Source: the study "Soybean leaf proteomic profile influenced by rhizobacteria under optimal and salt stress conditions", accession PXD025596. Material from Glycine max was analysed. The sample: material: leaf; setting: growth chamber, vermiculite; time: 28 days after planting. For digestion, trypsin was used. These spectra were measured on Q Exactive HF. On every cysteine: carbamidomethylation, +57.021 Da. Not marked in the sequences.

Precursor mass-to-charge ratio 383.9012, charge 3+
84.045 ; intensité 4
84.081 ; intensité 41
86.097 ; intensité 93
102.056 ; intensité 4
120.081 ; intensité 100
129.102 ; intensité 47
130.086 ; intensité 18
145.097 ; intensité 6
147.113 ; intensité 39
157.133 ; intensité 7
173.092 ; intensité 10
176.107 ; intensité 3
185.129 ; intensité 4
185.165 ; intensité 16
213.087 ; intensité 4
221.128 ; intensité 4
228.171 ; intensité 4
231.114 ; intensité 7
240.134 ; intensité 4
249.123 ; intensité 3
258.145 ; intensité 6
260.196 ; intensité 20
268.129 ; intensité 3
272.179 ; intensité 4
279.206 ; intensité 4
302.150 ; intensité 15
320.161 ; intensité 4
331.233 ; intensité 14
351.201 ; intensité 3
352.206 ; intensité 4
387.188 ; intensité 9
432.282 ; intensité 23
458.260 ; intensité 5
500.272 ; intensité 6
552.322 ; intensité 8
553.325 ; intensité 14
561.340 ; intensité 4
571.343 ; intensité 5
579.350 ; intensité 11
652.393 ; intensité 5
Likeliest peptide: VKETLFTAIK (secure, 99%)
PTMs: none | Monoisotopic mass: 1148.6805 Da | Error: +1.1 ppm | Share of listed intensity explained: 86% | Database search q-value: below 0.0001
Explained peaks:
immonium E-H2O	84.05
immonium K-NH3	84.08
immonium L/I	86.10
immonium E	102.06
immonium F	120.08
y1-H2O	129.10
y1-NH3	130.09
internal TA-CO	145.10
y1	147.11
internal AI-CO	157.13
internal TA	173.09
internal AI	185.13
internal FT-CO	221.13
b2	228.17
internal FT-H2O	231.11
internal KE-H2O	240.13
internal FT	249.12
internal KE	258.15
y2	260.20
internal FTA-H2O	302.15
internal FTA	320.16
y3	331.23
y4	432.28
b4	458.26
y5-H2O	561.34
b5	571.34
y5	579.35